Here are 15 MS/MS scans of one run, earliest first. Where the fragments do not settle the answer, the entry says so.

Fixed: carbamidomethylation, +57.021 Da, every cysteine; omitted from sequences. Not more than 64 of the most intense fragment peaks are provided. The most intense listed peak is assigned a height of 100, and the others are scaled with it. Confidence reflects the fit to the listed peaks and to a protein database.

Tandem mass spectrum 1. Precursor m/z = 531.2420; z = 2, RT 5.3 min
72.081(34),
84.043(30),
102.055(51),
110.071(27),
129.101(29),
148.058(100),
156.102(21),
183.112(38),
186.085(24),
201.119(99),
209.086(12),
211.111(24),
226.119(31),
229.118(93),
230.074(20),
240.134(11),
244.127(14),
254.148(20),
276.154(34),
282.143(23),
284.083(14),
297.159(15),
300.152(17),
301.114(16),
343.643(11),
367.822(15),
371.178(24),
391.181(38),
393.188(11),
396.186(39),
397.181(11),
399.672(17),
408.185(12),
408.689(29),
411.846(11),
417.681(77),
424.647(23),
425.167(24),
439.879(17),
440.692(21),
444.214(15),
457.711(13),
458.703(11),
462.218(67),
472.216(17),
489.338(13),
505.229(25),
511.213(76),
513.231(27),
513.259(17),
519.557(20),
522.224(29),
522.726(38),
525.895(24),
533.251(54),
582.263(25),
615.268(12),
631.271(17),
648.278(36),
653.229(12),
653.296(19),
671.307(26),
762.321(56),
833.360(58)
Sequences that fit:
* EVANDAADKE: almost certain
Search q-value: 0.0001; Protein: Mitochondrial pyruvate carrier (L484_012453, W9R8X9)
Peak identities:
y1: 148.058
y2: 276.154
y3: 391.181
y4: 462.218
y5: 533.251
y6: 648.278
y7: 762.321
y8: 833.360
b2: 229.118
b3: 300.152
b7: 671.307
b9 2+: 457.711
y4-H2O: 444.214
y8-H2O 2+: 408.185
b2-H2O: 211.111
b3-H2O: 282.143
b4-H2O: 396.186
b5-H2O: 511.213
b7-H2O: 653.296
a1: 102.055
a2: 201.119
precursor-H2O 2+: 522.224
precursor-NH3 2+: 522.726
int AN: 186.085
int ND: 230.074
int DK: 244.127
int AND: 301.114
imm(V): 72.081
imm(E-H2O): 84.043

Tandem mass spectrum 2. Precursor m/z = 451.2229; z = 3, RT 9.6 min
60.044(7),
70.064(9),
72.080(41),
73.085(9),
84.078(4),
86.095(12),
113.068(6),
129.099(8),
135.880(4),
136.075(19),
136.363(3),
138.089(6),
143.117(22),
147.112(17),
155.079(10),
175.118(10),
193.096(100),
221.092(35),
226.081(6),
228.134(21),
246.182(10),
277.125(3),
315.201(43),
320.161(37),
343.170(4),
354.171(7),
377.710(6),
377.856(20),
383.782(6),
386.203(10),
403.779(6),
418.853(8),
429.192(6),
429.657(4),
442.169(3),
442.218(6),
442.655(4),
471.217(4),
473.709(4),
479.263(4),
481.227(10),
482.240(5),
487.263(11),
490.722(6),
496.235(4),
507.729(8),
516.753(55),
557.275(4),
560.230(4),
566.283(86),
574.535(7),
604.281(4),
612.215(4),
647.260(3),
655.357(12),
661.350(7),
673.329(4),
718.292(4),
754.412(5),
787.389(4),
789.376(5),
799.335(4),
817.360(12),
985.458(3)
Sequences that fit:
* GYVASSGLPDETR: more likely than not
Peak identities:
y1: 175.118
y7: 787.389
y9 2+: 481.227
y10 2+: 516.753
y11 2+: 566.283
y11 3+: 377.856
b2: 221.092
b3: 320.161
y11-H2O 2+: 557.275
b7-H2O: 604.281
a2: 193.096
imm(S): 60.044
imm(P): 70.064
imm(V): 72.080
imm(L/I): 86.095
imm(Y): 136.075

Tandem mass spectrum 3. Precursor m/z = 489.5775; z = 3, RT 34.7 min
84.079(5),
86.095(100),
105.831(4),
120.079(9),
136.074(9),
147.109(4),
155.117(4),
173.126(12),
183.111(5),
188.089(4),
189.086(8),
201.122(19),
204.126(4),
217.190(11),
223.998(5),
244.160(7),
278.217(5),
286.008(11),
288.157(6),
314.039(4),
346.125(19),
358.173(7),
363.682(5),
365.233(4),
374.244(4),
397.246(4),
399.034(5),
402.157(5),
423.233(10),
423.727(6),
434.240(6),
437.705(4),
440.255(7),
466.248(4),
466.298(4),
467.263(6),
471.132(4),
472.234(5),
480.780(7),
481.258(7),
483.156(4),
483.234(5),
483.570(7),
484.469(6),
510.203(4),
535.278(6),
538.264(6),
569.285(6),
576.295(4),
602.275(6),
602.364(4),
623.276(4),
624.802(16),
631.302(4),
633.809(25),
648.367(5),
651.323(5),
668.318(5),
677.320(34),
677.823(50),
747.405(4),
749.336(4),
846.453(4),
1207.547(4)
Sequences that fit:
* LSEEYPHVTTYK: highly likely
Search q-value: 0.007; Protein: Thioredoxin O1 (L484_009848, W9R4T1)
Peak identities:
y7 2+: 423.233
y9 2+: 569.285
y10 2+: 633.809
y11 2+: 677.320
b2: 201.122
y10-H2O 2+: 624.802
y11-H2O 2+: 668.318
b2-H2O: 183.111
a2: 173.126
precursor-H2O 3+: 483.570
int SEE: 346.125
imm(L/I): 86.095
imm(Y): 136.074
y11 2+ isotope: 677.823

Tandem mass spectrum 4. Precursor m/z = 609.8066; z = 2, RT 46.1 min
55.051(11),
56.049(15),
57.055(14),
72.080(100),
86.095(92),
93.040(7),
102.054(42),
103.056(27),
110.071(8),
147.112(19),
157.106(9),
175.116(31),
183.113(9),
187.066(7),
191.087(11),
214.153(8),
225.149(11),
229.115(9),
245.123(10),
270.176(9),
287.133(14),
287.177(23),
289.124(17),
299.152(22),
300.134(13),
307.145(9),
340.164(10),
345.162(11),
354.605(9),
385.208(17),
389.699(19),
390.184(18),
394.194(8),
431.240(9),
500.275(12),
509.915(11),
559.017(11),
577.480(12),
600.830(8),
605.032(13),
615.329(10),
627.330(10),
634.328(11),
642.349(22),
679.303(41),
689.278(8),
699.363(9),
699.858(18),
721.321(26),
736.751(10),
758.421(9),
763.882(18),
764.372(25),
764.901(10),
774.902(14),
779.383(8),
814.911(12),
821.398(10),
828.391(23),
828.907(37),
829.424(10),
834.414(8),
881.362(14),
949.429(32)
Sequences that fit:
* VGIDLEEGVCK: almost certain
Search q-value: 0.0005; Protein: CCT-theta (L484_025149, W9RAQ1)
Peak identities:
y1: 147.112
y2: 307.145
y6: 721.321
y7: 834.414
y8: 949.429
b3: 270.176
b4: 385.208
b6: 627.330
imm(V): 72.080
imm(L/I): 86.095
imm(E): 102.054

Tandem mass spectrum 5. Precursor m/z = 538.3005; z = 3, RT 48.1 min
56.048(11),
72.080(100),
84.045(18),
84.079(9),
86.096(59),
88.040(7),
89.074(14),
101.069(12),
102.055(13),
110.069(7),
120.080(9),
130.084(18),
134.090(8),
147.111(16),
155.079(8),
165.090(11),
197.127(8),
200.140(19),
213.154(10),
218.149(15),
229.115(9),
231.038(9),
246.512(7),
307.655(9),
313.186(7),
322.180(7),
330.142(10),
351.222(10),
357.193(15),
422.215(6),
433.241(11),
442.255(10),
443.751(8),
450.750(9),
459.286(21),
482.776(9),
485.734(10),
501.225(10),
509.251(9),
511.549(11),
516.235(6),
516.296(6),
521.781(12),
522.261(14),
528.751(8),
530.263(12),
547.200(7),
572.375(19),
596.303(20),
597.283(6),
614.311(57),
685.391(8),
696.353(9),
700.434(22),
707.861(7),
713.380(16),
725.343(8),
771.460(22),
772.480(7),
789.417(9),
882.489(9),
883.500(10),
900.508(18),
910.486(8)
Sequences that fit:
* DKQEIVEAQLQLAK: almost certain
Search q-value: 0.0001; Protein: DUF1421 domain-containing protein (L484_020546, W9S8S3)
Peak identities:
y1: 147.111
y2: 218.149
y4: 459.286
y5: 572.375
y6: 700.434
y7: 771.460
y8: 900.508
y8 2+: 450.750
y12 2+: 685.391
b4: 501.225
b5: 614.311
b5 2+: 307.655
b6: 713.380
b6 2+: 357.193
y1-NH3: 130.084
y2-H2O: 200.140
y8-H2O: 882.489
y8-NH3: 883.500
y8-NH3 2+: 442.255
b5-H2O: 596.303
b5-NH3: 597.283
b6-NH3: 696.353
a1: 88.040
int VE: 229.115
int AQL: 313.186
imm(V): 72.080
imm(E-H2O): 84.045
imm(K-NH3): 84.079
imm(L/I): 86.096
imm(Q): 101.069
imm(E): 102.055

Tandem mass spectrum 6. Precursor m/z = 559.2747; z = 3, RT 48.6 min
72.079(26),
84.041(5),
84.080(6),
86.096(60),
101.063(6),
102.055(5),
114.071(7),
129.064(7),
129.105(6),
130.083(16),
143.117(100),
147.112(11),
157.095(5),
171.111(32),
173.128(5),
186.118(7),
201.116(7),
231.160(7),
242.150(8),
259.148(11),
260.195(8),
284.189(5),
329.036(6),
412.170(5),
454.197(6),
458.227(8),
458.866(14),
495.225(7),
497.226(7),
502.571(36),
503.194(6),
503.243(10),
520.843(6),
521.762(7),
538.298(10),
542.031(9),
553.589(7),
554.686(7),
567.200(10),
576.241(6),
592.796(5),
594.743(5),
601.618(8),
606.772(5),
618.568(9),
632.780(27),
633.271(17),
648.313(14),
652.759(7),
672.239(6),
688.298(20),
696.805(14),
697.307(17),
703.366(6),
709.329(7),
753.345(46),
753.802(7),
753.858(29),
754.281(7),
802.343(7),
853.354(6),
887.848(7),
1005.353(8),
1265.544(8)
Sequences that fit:
* AVIQLDEMHEAYEK: highly likely
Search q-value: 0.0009; Protein: Protein lap1 (L484_002065, W9RS06)
Peak identities:
y1: 147.112
y7 2+: 454.197
y9 2+: 576.241
y10 2+: 632.780
y11 2+: 696.805
y12 2+: 753.345
b2: 171.111
y1-NH3: 130.083
y11-NH3 2+: 688.298
a2: 143.117
precursor-NH3 3+: 553.589
int IQ: 242.150
imm(V): 72.079
imm(K-NH3): 84.080
imm(L/I): 86.096
imm(E): 102.055
y11 2+ isotope: 697.307

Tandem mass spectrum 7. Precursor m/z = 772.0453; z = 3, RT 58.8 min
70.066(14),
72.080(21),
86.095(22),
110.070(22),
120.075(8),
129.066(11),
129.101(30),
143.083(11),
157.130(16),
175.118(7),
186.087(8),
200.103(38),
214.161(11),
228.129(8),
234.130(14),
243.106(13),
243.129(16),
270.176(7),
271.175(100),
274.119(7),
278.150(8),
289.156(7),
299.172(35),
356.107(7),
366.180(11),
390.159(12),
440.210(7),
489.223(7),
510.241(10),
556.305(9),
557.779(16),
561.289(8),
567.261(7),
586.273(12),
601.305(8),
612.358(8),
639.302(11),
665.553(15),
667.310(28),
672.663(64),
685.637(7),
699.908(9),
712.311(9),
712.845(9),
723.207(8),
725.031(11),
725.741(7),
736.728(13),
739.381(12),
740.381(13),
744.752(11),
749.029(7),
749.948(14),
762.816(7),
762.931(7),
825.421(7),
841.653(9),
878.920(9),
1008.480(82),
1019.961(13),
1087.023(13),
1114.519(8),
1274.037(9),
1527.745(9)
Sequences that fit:
* AAGVPYEVHIYPGNAHAFMNR: highly likely
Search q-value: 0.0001; Protein: Dienelactone hydrolase domain-containing protein (L484_011927, W9QI13)
Peak identities:
y1: 175.118
y2: 289.156
y4: 567.261
y10: 1114.519
y11 2+: 639.302
y13: 1527.745
y17 2+: 1008.480
b2: 143.083
b3: 200.103
b4: 299.172
a4: 271.175
int EVH: 366.180
int PYEVHI: 739.381
imm(P): 70.066
imm(V): 72.080
imm(L/I): 86.095
imm(H): 110.070

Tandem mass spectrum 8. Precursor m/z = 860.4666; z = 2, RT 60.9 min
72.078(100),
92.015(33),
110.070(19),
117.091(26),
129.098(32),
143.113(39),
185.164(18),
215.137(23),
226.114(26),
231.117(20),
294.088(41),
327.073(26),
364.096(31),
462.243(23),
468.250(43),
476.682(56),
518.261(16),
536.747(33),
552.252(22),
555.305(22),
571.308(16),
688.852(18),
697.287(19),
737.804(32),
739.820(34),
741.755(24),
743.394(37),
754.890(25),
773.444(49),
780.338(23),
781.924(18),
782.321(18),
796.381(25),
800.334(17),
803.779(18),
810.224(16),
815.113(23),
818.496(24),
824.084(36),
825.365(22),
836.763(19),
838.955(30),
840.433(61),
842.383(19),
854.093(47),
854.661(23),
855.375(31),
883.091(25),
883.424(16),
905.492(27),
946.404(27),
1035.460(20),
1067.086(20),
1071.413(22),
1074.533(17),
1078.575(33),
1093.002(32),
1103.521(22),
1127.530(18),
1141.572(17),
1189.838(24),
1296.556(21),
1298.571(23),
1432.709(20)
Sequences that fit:
* VLDKDATGFVSVAELR: highly likely
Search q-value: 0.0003
Peak identities:
y7: 773.444
y10: 1078.575
b5: 571.308
b7: 743.394
b14: 1432.709
a2: 185.164
imm(V): 72.078

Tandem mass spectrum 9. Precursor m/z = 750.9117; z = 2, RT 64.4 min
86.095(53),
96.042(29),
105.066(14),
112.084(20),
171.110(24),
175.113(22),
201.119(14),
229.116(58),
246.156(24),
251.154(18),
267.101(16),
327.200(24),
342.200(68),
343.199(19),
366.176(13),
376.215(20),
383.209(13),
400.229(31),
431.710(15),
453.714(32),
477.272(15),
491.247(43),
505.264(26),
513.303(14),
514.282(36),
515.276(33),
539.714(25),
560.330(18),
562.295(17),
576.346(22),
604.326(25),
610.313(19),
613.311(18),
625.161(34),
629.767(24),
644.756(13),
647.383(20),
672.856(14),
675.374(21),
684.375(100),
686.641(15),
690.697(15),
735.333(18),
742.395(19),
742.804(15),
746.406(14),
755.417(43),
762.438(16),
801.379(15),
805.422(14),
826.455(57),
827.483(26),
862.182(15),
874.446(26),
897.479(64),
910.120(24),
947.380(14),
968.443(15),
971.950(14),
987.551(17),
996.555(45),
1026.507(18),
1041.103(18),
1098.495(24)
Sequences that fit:
* LDLYVAAAGINPQR: almost certain
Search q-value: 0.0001; Protein: Malic enzyme (L484_023897, W9RFX4)
Peak identities:
y3: 400.229
y4: 514.282
y6: 684.375
y7: 755.417
y8: 826.455
y9: 897.479
y10: 996.555
b2: 229.116
b3: 342.200
b4: 505.264
b5: 604.326
b6: 675.374
b7: 746.406
b10: 987.551
y3-NH3: 383.209
a4: 477.272
precursor-NH3 2+: 742.395
int DLYV: 491.247
imm(L/I): 86.095

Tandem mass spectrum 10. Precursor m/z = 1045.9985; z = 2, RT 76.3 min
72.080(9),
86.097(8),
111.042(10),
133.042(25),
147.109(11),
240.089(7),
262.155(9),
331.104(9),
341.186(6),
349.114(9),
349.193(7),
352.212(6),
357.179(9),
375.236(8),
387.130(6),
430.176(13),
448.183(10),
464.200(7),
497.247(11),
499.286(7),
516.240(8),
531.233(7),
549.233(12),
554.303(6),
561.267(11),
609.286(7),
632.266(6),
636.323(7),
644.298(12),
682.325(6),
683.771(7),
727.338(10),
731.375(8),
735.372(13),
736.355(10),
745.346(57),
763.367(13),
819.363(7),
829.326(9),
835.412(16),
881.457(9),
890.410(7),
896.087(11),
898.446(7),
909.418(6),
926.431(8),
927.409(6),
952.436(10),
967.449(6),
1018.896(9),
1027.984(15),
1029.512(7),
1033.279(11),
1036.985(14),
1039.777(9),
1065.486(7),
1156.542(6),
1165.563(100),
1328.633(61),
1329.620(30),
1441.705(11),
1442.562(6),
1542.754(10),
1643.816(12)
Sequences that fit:
* TSCVTTLYPDVCFTALSR: highly likely
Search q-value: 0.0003; Protein: 21 kDa protein (L484_011998, W9RGV6)
Peak identities:
y2: 262.155
y3: 375.236
y10: 1165.563
y11: 1328.633
y12: 1441.705
y13: 1542.754
y14: 1643.816
b3: 349.114
b4: 448.183
b5: 549.233
b7: 763.367
b8: 926.431
b3-H2O: 331.104
b4-H2O: 430.176
b5-H2O: 531.233
b6-H2O: 632.266
b7-H2O: 745.346
a7: 735.372
precursor-H2O 2+: 1036.985
imm(V): 72.080
imm(L/I): 86.097
imm(C(cam)): 133.042

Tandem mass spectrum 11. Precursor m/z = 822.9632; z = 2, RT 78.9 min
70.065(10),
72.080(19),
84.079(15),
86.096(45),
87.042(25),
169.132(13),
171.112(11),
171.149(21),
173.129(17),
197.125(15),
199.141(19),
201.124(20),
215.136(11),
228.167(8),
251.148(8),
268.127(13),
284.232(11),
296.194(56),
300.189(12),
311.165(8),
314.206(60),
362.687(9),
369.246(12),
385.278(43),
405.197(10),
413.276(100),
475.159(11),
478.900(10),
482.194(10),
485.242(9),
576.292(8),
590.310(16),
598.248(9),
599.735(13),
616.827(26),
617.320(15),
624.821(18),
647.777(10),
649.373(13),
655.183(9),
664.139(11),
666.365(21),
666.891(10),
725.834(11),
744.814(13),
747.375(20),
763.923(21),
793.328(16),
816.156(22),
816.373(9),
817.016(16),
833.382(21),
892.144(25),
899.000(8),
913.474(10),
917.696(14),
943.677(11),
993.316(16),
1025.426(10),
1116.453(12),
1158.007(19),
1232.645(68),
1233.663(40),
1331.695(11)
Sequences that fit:
* ITVVPSTWLASETLK: about even
Peak identities:
y11: 1232.645
y11 2+: 616.827
y12: 1331.695
y12 2+: 666.365
b2: 215.136
b3: 314.206
b4: 413.276
b2-H2O: 197.125
b3-H2O: 296.194
a4: 385.278
int TVV: 300.189
imm(P): 70.065
imm(V): 72.080
imm(L/I): 86.096

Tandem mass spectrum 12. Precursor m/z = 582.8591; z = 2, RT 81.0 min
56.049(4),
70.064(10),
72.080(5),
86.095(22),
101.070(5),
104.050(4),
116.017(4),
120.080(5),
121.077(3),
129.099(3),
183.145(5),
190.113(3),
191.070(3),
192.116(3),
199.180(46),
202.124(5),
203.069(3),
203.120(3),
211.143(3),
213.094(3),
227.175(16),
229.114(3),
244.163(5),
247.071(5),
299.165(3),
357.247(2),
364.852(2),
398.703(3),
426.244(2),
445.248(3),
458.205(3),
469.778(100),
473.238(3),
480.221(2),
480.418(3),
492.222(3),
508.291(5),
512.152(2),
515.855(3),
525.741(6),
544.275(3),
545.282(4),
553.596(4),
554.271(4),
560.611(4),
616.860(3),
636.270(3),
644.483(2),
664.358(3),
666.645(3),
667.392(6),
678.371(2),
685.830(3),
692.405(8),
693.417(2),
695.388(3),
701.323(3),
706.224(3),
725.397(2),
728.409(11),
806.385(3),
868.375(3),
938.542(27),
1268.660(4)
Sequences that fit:
* IIPLGQWLPK: highly likely
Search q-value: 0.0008; Protein: Gamma carbonic anhydrase-like 2 (L484_010119, W9QC98)
Peak identities:
y2: 244.163
y3: 357.247
y6: 728.409
y8: 938.542
y8 2+: 469.778
b2: 227.175
a2: 199.180
int IP: 211.143
int PLGQWL: 695.388
imm(P): 70.064
imm(L/I): 86.095
imm(Q): 101.070

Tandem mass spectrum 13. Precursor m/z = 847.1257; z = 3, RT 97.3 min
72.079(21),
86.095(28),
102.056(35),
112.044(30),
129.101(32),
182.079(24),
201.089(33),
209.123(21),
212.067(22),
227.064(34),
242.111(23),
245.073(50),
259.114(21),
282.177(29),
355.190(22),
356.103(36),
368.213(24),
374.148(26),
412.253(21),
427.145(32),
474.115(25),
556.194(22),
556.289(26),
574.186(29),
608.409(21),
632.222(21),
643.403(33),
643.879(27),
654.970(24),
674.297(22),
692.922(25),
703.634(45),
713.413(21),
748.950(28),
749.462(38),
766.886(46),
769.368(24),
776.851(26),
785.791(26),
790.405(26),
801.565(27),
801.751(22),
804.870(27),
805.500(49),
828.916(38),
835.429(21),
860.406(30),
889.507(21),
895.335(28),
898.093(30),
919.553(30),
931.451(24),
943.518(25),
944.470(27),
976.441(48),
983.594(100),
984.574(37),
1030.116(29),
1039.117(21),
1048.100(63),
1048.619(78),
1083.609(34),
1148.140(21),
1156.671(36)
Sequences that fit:
* EDEAEGADILLVKPGLPYLDIIR: highly likely
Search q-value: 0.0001; Protein: Delta-aminolevulinic acid dehydratase (L484_013359, W9QZ73)
Peak identities:
y7: 889.507
y10: 1156.671
y13 2+: 748.950
y14 2+: 805.500
y16 2+: 919.553
y18 2+: 983.594
y19 2+: 1048.100
y20 2+: 1083.609
y21 2+: 1148.140
b2: 245.073
b5: 574.186
y8-H2O: 984.574
y19-H2O 2+: 1039.117
b2-H2O: 227.064
b3-H2O: 356.103
b4-H2O: 427.145
b5-H2O: 556.194
a1: 102.056
imm(V): 72.079
imm(L/I): 86.095

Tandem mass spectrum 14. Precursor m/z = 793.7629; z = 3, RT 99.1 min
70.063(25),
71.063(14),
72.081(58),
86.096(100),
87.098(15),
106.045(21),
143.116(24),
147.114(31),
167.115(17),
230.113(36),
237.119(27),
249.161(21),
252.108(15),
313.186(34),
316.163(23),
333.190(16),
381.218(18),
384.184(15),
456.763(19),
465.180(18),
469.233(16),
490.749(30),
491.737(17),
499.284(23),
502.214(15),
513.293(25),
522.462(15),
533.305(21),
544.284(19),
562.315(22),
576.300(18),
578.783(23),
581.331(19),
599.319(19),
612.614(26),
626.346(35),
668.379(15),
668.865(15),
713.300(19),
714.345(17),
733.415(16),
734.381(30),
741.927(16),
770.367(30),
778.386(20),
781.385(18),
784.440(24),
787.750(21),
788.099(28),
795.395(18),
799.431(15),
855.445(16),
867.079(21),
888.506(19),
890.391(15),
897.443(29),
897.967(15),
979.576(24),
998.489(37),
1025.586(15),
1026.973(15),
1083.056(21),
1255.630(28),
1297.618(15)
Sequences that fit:
* LTFSVLHNIVSGLTYSNTVWK: highly likely
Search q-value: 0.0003; Protein: Rho GDP-dissociation inhibitor 1 (L484_005939, W9QSX4)
Peak identities:
y1: 147.114
y2: 333.190
y4: 533.305
y6: 734.381
y7: 897.443
y8: 998.489
y11: 1255.630
y19 2+: 1083.056
b9: 1025.586
b9 2+: 513.293
b14 2+: 741.927
y2-NH3: 316.163
y8-H2O 2+: 490.749
y10-NH3 2+: 576.300
b12-NH3 2+: 626.346
b14-NH3 2+: 733.415
precursor-H2O 3+: 787.750
precursor-NH3 3+: 788.099
int HN: 252.108
imm(V): 72.081
imm(L/I): 86.096
imm(L/I) isotope: 87.098

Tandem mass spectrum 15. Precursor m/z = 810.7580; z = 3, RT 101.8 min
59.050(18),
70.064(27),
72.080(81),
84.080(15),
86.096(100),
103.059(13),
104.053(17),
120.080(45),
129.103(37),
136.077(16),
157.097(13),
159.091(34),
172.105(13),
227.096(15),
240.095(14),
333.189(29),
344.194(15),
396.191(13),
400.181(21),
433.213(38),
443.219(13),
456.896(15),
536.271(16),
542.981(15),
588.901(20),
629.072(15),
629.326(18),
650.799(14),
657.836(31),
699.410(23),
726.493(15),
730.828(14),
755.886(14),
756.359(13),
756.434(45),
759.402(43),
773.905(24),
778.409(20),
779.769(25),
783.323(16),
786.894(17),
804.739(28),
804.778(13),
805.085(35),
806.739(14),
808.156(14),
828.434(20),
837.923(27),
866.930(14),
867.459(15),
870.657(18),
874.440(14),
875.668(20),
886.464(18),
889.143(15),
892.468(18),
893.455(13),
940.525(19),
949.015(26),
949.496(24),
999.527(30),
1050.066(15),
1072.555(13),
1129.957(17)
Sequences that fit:
* VGFETLQELVDKWEGPVVAASR: highly likely
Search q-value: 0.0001; Protein: Sulfite reductase [ferredoxin], chloroplastic (L484_015306, W9RR24)
Peak identities:
y3: 333.189
y7: 699.410
y8: 756.434
y12 2+: 657.836
y15 2+: 828.434
y16 2+: 892.468
y17 2+: 949.015
y18 2+: 999.527
b2: 157.097
b4: 433.213
b14 2+: 837.923
y9-H2O: 867.459
b6-H2O: 629.326
a2: 129.103
precursor-NH3 3+: 805.085
imm(P): 70.064
imm(V): 72.080
imm(K-NH3): 84.080
imm(L/I): 86.096
imm(F): 120.080
imm(W): 159.091

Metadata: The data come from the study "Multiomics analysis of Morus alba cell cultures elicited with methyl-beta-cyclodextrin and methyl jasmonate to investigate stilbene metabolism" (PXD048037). Species of origin: Morus alba. The sample: material: suspension culture cells; extract: total protein, phenol extraction, tryptic digest. Protease for the digest: trypsin. Mass spectrometer: 6550 iFunnel Q-TOF LC/MS. Fragmentation method: CID.